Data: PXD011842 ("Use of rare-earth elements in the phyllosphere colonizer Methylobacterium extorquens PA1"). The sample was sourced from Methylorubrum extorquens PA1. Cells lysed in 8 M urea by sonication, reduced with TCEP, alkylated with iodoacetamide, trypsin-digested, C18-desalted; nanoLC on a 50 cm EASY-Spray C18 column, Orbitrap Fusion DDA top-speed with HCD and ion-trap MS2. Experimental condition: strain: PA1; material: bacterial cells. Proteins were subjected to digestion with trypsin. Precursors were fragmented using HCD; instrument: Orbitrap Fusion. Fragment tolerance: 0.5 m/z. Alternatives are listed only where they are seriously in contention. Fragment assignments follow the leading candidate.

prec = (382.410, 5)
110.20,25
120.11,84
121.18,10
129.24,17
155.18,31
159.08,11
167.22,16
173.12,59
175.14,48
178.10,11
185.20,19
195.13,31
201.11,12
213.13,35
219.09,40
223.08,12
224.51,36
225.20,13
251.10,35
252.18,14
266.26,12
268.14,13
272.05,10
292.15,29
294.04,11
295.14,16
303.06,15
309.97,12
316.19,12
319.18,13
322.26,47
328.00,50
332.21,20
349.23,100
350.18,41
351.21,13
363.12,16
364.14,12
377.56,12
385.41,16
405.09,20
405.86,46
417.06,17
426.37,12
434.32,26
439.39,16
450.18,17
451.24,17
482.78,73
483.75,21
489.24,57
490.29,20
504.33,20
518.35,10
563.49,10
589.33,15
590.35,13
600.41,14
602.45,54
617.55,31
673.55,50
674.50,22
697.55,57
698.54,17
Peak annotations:
* 175.14 = y1
* 303.06 = y2
* 489.24 = y3
* 602.45 = y4
* 673.55 = y5
* 482.78 = y8(2+)
* 213.13 = b2
* 224.51 = b4(2+)
* 504.33 = b5
* 617.55 = b6
* 332.21 = b3-18
* 185.20 = a2
* 322.26 = a3
* 110.20 = imm H
* 159.08 = imm W
* 490.29 = y3 isotope
* 674.50 = y5 isotope
Rank 1: VLHPGLPDDPGHAIWKR
Match confidence: 0.99
Chemical formula: C88H134N26O22 | Monoisotopic mass: 1907.0166 Da | Intensity explained: 35% | Cleavages seen: 10 of 16 | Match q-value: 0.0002 | Measured neutral mass: 1907.014 Da | Order taken from the database: V1-L2, H3-P4, P7-D9, P10-H12